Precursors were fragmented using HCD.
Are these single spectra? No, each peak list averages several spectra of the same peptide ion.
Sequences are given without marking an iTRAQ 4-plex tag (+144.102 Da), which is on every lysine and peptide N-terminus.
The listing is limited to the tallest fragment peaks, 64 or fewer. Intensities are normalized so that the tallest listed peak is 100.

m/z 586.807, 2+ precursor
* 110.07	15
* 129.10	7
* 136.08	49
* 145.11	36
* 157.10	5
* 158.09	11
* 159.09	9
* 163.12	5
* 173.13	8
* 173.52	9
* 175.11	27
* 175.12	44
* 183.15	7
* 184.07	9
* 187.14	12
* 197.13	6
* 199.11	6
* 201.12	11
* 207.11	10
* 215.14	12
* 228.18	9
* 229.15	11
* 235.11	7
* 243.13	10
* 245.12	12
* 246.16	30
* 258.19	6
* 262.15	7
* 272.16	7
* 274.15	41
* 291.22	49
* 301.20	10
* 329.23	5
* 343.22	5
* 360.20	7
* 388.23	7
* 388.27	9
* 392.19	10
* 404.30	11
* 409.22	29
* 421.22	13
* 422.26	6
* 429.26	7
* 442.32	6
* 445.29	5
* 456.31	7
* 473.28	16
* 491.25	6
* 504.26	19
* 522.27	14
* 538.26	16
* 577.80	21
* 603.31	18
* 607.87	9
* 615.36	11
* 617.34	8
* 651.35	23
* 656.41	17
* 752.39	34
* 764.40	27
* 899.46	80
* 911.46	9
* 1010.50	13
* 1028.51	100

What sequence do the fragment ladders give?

Precursor m/z 586.807, charge 2+, neutral mass 1171.599 Da.

Reading the y ions from the C-terminus, with water plus a proton (19.018) as the start:
y1 175.12: +156.10 = R
y2 262.15: +87.03 = S
y3 409.22: +147.07 = F
y4 538.26: +129.04 = E
y5 651.35: +113.09 = L/I
y6 752.39: +101.04 = T
y7 899.46: +147.07 = F
Beyond the last y ion, up to the whole peptide (MH+): 273.15 = E with the terminal +144.10

Take a proton (1.007) as the start and read the b series from the N-terminus:
b1 274.15: +273.14 = E with the terminal +144.10
b2 421.22: +147.07 = F
b3 522.27: +101.05 = T
b5 764.40: +242.13 = a gap that could be E + L/I
b6 911.46: +147.06 = F
From the final b ion to the full peptide (MH+, water subtracted): 243.14 = a gap that could be R + S

EFTLEFSR matches; calculated mass 1171.600 Da. Note that the steps do not separate L from I.

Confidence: near certain
Matched peaks: 145.11 -> intact tag, 158.09 -> y1-NH3, 175.12 -> y1, 187.14 -> int TL-CO, 197.13 -> int TL-H2O, 207.11 -> int FS-CO, 215.14 -> int TL, 235.11 -> int FS, 243.13 -> int LE, 245.12 -> y2-NH3, 246.16 -> a1, 262.15 -> y2, 274.15 -> b1, 392.19 -> y3-NH3, 409.22 -> y3, 421.22 -> b2, 491.25 -> int FTLE, 504.26 -> b3-H2O, 522.27 -> b3, 538.26 -> y4, 577.80 -> precursor-H2O²⁺, 617.34 -> b4-H2O, 651.35 -> y5, 752.39 -> y6, 764.40 -> b5, 899.46 -> y7, 911.46 -> b6